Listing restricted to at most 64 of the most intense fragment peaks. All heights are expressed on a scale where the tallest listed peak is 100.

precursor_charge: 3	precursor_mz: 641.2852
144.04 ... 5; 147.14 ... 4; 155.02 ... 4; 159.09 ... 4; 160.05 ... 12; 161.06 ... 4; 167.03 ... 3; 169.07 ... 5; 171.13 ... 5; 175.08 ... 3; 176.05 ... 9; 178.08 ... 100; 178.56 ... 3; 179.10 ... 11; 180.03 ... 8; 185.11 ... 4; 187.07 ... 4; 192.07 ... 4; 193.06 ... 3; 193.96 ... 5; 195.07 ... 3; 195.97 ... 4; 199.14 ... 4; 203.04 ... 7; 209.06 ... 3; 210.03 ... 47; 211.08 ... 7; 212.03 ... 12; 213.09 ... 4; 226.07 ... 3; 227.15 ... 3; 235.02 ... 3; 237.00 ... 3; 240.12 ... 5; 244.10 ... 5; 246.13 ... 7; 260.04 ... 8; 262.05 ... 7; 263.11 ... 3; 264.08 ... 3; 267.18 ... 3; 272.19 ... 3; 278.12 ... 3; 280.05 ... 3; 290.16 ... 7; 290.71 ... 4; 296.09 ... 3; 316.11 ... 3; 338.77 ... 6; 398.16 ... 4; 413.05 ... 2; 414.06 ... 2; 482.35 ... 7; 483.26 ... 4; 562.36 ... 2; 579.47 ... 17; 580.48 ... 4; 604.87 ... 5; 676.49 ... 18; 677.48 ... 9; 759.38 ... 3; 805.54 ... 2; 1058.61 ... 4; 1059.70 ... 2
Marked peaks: 175.08 [y_1] | 244.10 [b_2] | 272.19 [y_2] | 482.35 [y_4] | 579.47 [y_5] | 580.48 [y_5+i] | 676.49 [y_6] | 677.48 [y_6+i] | 805.54 [y_7]
ID: DQPAASDSDDDEPPPLPR (probable, 90%)
Modifications: none | Chemical formula: C79H120N22O34 | Monoisotopic mass: 1920.8337 Da | Error: +0.0 ppm | Backbone bonds with an ion: 7 of 17 | Precursor neutral mass: 1920.834 Da | Termini: one end was not made by the enzyme

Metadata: Digested with trypsin. The technique used to fragment the peptides was HCD. Expect fragment mass errors of up to 0.5 m/z.